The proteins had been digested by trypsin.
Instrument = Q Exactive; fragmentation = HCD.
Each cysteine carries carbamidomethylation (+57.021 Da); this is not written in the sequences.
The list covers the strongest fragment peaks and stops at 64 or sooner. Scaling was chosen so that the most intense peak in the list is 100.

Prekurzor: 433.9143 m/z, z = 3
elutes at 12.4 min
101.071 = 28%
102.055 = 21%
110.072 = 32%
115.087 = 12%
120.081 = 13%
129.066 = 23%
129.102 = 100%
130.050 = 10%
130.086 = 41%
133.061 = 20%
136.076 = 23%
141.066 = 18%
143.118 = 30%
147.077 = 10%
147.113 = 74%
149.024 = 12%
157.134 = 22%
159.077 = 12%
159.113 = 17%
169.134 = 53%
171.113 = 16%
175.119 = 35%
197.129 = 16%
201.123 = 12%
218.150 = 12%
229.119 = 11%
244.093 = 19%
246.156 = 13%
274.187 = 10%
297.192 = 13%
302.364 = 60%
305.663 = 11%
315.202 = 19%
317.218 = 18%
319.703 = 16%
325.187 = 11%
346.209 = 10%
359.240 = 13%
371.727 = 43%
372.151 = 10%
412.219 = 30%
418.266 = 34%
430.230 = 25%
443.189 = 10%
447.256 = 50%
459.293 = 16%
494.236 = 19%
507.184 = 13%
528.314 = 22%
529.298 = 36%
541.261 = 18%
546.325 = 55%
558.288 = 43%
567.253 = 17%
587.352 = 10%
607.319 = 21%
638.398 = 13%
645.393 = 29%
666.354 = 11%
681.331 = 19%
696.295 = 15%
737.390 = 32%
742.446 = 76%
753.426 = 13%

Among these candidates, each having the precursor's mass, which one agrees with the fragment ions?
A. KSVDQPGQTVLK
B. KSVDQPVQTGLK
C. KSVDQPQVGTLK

B, KSVDQPVQTGLK. b and y ion matches: 7 for A, 11 for B and 8 for C.

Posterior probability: 0.99
Interpreted peaks: 129.102: y1-H2O, 742.446: y7, 147.113: y1, 546.325: y5, 169.134: internal PV-CO, 558.288: b5, 371.727: y7 2+, 130.086: y1-NH3, 529.298: y5-NH3, 418.266: y4, 143.118: internal GL-CO, 412.219: b4-H2O, 645.393: y6, 101.071: imm(Q), 430.230: b4, 528.314: y5-H2O, 244.093: internal DQ, 315.202: b3, 541.261: b5-NH3, 141.066: internal TG-H2O, 317.218: y3, 159.113: y3 2+, 197.129: internal PV, 171.113: internal GL, 297.192: b3-H2O, 201.123: y4-NH3 2+, 159.077: internal TG, 325.187: internal QPV